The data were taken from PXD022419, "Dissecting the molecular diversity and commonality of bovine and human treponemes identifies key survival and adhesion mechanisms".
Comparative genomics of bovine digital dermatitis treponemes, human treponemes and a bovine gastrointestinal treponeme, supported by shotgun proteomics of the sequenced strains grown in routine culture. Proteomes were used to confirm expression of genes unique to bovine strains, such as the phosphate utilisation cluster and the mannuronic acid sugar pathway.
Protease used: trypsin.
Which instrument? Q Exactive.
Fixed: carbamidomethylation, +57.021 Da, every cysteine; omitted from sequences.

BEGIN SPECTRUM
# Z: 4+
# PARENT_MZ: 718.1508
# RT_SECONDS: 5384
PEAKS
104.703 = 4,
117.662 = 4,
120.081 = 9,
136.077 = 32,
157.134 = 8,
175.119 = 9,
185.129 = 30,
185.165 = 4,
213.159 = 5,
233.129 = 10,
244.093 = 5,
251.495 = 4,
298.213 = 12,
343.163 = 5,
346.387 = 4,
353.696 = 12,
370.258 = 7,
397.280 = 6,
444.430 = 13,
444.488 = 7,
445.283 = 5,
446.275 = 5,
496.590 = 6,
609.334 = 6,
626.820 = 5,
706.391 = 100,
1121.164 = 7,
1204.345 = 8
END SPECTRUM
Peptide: IALVLGSGLGDLANELQVDATIPYASIR [90%]
Calculated monoisotopic mass: 2868.5597 Da | Precursor error: +5.0 ppm | Matched intensity: 72% | Backbone bonds with an ion: 7 of 27 | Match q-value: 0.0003 | Protein match: Purine nucleoside phosphorylase (HMPREF9195_00409, A0AA87TFM3) | Position in protein: 24-51 | Observed mass: 2868.574 Da
Marked peaks: y6 (706.391); immonium Y (136.077); b2 (185.129); b3 (298.213); y6++ (353.696); y1 (175.119); a2 (157.134); b4 (397.280); y5 (609.334); QVD internal (343.163); NE internal (244.093); y4 (446.275); LV internal (213.159); LV-CO internal (185.165)